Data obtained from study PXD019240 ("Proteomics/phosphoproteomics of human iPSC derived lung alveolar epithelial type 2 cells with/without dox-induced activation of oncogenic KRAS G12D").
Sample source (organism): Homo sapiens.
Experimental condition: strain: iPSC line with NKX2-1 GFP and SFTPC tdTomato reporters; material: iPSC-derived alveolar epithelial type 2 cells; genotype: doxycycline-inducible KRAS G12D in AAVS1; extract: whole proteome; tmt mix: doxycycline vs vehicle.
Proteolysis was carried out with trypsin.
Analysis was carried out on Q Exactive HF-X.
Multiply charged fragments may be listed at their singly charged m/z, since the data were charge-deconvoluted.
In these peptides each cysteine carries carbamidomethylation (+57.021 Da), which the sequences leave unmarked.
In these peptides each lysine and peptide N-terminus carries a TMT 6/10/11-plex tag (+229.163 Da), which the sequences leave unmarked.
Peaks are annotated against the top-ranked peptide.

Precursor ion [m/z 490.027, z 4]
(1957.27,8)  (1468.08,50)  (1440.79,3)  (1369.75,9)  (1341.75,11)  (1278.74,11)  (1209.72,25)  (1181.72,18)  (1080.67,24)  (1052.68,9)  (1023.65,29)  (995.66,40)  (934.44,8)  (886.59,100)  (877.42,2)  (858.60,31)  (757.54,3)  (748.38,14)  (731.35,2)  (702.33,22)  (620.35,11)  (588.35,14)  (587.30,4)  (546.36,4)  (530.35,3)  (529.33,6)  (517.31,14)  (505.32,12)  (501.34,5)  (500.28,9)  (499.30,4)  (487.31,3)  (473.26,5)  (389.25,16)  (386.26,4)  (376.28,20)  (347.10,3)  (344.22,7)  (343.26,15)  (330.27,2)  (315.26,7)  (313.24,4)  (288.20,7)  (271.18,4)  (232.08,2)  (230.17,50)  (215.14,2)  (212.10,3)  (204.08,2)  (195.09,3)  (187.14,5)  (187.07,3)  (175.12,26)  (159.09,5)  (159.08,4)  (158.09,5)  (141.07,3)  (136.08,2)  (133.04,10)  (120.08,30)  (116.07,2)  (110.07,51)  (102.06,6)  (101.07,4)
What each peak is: 175.12 y1, 288.20 y2, 389.25 y3, 517.31 y4, 588.35 y5, 748.38 y6, 877.42 y7, 934.44 y8, 343.26 b1, 529.33 b2, 886.59 b3, 1023.65 b4, 1080.67 b5, 1209.72 b6, 1369.75 b7, 1440.79 b8, 158.09 y1-NH3, 271.18 y2-NH3, 499.30 y4-H2O, 500.28 y4-NH3, 731.35 y6-NH3, 315.26 a1, 501.34 a2, 858.60 a3, 995.66 a4, 1052.68 a5, 1181.72 a6, 1341.75 a7, 159.08 int(GE-CO), 187.07 int(GE), 187.14 int(TI-CO), 195.09 int(HG), 204.08 int(CA-CO), 215.14 int(TI), 232.08 int(CA), 347.10 int(GEC), 101.07 imm(Q), 102.06 imm(E), 110.07 imm(H), 133.04 imm(C(cam)), 159.09 imm(W), 230.17 intact tag
Putative peptide: IWKHGECAQTIR, 99%
Molecular formula: C81[13C]8H143N23[15N]2O22S
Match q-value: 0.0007
Measured neutral mass: 1956.079 Da
Order taken from the database: none